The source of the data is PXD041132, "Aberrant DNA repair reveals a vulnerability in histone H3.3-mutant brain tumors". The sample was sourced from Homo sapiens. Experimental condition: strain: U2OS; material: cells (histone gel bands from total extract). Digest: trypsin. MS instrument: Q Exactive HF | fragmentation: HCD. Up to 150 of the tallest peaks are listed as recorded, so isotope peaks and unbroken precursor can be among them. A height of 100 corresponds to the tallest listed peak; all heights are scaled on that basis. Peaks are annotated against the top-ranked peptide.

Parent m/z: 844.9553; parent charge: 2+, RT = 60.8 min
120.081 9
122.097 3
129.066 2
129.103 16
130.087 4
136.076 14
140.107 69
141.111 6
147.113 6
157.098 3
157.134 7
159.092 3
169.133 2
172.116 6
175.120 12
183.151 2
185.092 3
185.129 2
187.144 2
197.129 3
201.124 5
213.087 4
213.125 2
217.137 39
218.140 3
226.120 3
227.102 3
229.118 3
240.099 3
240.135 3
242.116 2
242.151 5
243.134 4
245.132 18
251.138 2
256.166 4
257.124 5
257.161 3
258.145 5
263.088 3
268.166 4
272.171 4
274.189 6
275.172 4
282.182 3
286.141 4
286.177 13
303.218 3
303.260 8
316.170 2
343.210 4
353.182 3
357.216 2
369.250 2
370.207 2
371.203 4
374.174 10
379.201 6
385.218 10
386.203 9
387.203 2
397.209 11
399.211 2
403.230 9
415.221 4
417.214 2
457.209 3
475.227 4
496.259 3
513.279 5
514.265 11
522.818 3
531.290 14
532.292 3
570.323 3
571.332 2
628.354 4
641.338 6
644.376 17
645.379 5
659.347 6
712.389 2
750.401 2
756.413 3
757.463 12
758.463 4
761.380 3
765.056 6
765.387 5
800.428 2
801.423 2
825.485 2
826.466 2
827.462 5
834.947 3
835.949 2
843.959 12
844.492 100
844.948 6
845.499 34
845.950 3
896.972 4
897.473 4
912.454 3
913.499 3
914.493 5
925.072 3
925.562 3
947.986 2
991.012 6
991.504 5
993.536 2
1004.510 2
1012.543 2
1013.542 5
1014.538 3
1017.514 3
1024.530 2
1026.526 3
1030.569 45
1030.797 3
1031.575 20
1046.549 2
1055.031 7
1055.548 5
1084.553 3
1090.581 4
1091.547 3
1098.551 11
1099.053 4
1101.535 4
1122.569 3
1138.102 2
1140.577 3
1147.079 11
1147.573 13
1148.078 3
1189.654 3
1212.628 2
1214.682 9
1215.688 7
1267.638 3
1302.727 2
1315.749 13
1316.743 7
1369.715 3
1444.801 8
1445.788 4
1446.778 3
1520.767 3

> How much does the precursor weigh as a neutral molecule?
The expression (m/z − 1.00728) × 2 evaluates to 1687.896 Da.

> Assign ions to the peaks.
147.113 y1 +K, 275.172 y2 +Q, 403.230 y3 +Q, 531.290 y4 +Q, 644.376 y5 +L, 757.463 y6 +L, 1030.569 y8 +WS, 1214.682 y9 +K(prop), 1315.749 y10 +T, 1444.801 y11 +E, 245.132 b2 +ML, 374.174 b3 +E, 475.227 b4 +T, 659.347 b5 +K(prop), 129.103 y1-H2O, 130.087 y1-NH3, 257.161 y2-H2O, 258.145 y2-NH3, 385.218 y3-H2O, 386.203 y3-NH3, 513.279 y4-H2O, 514.265 y4-NH3, 826.466 y7-H2O, 827.462 y7-NH3, 1012.543 y8-H2O, 1013.542 y8-NH3, 457.209 b4-H2O, 641.338 b5-H2O, 217.137 a2, 370.207 LQQ internal, 387.203 WSL internal, 397.209 ETK(prop)-H2O internal, 415.221 ETK(prop) internal, 159.092 immonium W, 218.140 a2 iso1, 532.292 y4 iso1, 645.379 y5 iso1, 758.463 y6 iso1, 1014.538 y8-NH3 iso1, 1031.575 y8 iso1, 1215.688 y9 iso1, 1316.743 y10 iso1

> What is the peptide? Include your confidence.
MLETK(prop)WSLLQQQK
Probability correct: 0.90

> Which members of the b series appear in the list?
b2, b3, b4 and b5.

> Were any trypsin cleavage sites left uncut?
Zero missed sites.

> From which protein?
Keratin, type II cytoskeletal 8 (KRT8, P05787), residues 118 to 130.